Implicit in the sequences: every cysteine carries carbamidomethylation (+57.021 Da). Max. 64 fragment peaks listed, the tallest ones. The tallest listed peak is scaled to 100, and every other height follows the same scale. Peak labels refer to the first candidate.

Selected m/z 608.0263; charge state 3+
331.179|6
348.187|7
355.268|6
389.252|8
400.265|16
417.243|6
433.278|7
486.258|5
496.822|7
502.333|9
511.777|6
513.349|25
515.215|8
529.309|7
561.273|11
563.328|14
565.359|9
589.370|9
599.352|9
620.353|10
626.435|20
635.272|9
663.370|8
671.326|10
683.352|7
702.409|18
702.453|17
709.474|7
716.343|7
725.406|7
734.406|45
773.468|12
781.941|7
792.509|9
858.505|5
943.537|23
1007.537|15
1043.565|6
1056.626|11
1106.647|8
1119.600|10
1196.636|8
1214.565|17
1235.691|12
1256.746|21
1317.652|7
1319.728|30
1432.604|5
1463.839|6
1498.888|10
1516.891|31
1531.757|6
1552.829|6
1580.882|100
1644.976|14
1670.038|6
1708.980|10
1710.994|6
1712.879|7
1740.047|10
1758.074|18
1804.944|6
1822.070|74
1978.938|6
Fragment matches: 400.265 (y3), 513.349 (y4), 626.435 (y5), 773.468 (y6), 1007.537 (y8), 734.406 (y12++), 1580.882 (y13), 1708.980 (y14), 355.268 (b3), 502.333 (b4), 589.370 (b5), 702.453 (b6), 1196.636 (b10), 709.474 (y6-CH4SO), 943.537 (y8-CH4SO), 1056.626 (y9-CH4SO), 702.409 (y12-CH4SO++), 725.406 (y12-H2O++), 1516.891 (y13-CH4SO), 781.941 (y13-H2O++), 1644.976 (y14-CH4SO), 1822.070 (p), 389.252 (internal KLF)
Proposed sequence: LKLFSILSM(ox)M(ox)LLRPK [secure]
Chemical formula: C84H148N20O20S2; Calculated mass: 1821.0620 Da; Mass error: -2.7 ppm; Backbone bonds with an ion: 11 of 14; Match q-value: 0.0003; Protein: Dynein axonemal assembly factor 5 (Dnaaf5, B9EJR8); Location: 621-635; Protein's organism: Mus musculus; Neutral mass: 1821.057 Da

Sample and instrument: The material is from Mus musculus. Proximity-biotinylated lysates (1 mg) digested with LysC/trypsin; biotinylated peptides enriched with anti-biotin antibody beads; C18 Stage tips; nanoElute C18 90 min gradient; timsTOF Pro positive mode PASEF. Conditions of this sample: treatment: proximity-dependent biotinylation of Lima1 interactors; extract: anti-biotin antibody enrichment of biotinylated peptides. The protease here was trypsin. Acquisition was done on timsTOF Pro. The software merged each recognised isotope cluster into one peak at charge 1.